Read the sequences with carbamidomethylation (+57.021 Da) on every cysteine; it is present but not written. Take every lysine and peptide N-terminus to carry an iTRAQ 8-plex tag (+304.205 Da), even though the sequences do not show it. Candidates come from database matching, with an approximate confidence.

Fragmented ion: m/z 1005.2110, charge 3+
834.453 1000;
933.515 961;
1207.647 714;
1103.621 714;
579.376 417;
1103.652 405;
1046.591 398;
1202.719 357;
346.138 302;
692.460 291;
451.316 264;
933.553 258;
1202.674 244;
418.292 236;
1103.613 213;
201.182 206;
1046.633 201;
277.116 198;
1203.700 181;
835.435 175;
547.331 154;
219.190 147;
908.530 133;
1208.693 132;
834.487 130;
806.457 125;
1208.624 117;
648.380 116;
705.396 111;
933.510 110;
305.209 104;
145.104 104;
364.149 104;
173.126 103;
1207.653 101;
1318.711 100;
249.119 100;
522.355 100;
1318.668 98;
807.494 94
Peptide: LETGEVIGVFESIQPSDTDLGAK - confident
Modifications: only the fixed ones
Molecular formula: C119[13C]14H217N31[15N]2O45
Precursor mass error: -0.2 ppm
Cleavages seen: 16 of 22
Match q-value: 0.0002
Protein's organism: Arachis hypogaea
Order not shown by the fragments: F10-Q14, P15-D17
Fragment matches: int. FE at 277.116, tag ion at 305.209, int. FES-H2O at 346.138, int. FES at 364.149, b1 at 418.292, y1 at 451.316, y2 at 522.355, b2 at 547.331, y3 at 579.376, b3 at 648.380, y4 at 692.460, b4 at 705.396, a5 at 806.457, y5 at 807.494, b5 at 834.453, y6 at 908.530, b6 at 933.515, b7 at 1046.591, b8 at 1103.621, b9 at 1202.674, y9 at 1207.647, y10-NH3 at 1318.668

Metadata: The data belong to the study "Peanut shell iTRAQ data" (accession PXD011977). The specimen is from Arachis hypogaea. Sample conditions: run type: fraction series; material: shell; extract: high-pH reversed-phase peptide fraction; itraq channels: mixed treatment conditions. Digestion protease: trypsin. Instrument for these spectra: TripleTOF 5600.